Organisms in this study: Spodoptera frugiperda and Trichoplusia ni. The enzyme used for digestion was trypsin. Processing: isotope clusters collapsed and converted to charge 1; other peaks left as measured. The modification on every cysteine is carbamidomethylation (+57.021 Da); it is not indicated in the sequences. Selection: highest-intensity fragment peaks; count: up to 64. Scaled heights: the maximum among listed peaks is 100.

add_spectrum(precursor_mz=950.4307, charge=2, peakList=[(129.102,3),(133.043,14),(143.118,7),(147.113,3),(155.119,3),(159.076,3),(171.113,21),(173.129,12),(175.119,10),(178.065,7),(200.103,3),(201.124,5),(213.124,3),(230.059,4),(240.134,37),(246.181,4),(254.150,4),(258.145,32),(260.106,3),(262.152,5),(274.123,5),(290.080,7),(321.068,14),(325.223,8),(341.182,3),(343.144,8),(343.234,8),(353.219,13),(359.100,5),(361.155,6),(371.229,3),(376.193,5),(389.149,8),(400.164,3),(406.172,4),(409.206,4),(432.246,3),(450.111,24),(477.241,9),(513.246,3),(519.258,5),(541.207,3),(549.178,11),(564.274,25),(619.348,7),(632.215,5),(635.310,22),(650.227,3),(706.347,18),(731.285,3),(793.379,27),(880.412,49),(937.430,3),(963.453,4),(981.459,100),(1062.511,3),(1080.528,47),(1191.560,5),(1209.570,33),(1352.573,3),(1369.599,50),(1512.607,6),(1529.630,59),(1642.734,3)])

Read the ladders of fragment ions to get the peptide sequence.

The precursor at m/z 950.4307, charge 2+, has a neutral mass of 1898.847 Da.

y ladder as read from the C-terminus, with water plus a proton (19.018) as the base:
y1 175.119: +156.101 = R
y2 262.152: +87.033 = S
y3 376.193: +114.041 = N
y4 477.241: +101.048 = T
y5 564.274: +87.033 = S
y6 635.310: +71.036 = A
y7 706.347: +71.037 = A
y8 793.379: +87.032 = S
y9 880.412: +87.033 = S
y10 981.459: +101.047 = T
y11 1080.528: +99.069 = V
y12 1209.570: +129.042 = E
y13 1369.599: +160.029 = C(+57.02)
y14 1529.630: +160.031 = C(+57.02)
Interval from the last y ion to the full peptide (MH+): 370.22 = a stretch of undetermined residues

With a proton (1.007) as the starting point, the b ladder from the N-terminus reads:
b2 171.113: +170.106 = a gap that could be A + V, or G + L/I
b3 258.145: +87.032 = S
b4 371.229: +113.084 = L/I

Combined: {170.106}SLCCEVTSSAASTNSR. These steps give only the mass of each gap. L is written for L/I.

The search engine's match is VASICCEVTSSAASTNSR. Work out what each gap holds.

- VA: calculated 170.106, observed 170.106
Peptide mass: 1898.846 Da (calculated).

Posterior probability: 99%
Ions assigned: 133.043 = immonium C(cam) | 143.118 = a2 | 159.076 = internal AS | 171.113 = b2 | 173.129 = internal SI-CO | 175.119 = y1 | 201.124 = internal SI | 240.134 = b3-H2O | 258.145 = b3 | 262.152 = y2 | 274.123 = internal IC | 290.080 = internal CE | 321.068 = internal CC | 343.144 = internal SIC-H2O | 343.234 = a4 | 353.219 = b4-H2O | 361.155 = internal SIC | 371.229 = b4 | 376.193 = y3 | 389.149 = internal CEV | 450.111 = internal CCE | 477.241 = y4 | 513.246 = b5-H2O | 549.178 = internal CCEV | 564.274 = y5 | 635.310 = y6 | 706.347 = y7 | 793.379 = y8 | 880.412 = y9 | 963.453 = y10-H2O | 981.459 = y10 | 1062.511 = y11-H2O | 1080.528 = y11 | 1191.560 = y12-H2O | 1209.570 = y12 | 1352.573 = y13-NH3 | 1369.599 = y13 | 1512.607 = y14-NH3 | 1529.630 = y14